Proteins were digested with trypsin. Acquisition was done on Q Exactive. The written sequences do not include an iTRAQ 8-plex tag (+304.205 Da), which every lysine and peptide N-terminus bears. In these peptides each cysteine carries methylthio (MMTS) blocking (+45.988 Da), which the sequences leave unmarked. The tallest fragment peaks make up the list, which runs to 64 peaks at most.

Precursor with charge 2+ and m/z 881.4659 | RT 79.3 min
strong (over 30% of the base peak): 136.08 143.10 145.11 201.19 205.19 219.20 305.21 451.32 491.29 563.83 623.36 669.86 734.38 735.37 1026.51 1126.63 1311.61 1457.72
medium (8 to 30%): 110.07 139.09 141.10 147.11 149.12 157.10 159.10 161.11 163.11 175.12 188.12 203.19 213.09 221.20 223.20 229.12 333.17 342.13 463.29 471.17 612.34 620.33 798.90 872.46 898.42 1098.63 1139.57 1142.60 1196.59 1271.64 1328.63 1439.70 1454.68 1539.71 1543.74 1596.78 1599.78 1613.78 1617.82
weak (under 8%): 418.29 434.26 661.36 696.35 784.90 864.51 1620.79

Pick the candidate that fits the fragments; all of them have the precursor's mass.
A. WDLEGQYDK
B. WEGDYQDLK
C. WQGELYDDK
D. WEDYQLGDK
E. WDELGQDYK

(D)
Matched b and y ions per candidate: 5 for A, 6 for B, 5 for C, 12 for D and 5 for E.

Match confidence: 99%
Fragment assignments: y1 (451.32) | b3 (735.37) | b8 (1311.61) | tag ion (305.21) | b1 (491.29) | y3 (623.36) | Y immonium (136.08) | b2 (620.33) | b4 (898.42) | b6 (1139.57) | y8 (1271.64) | prec-H2O++ (872.46) | a1 (463.29) | y7 (1142.60) | b7 (1196.59) | y5 (864.51)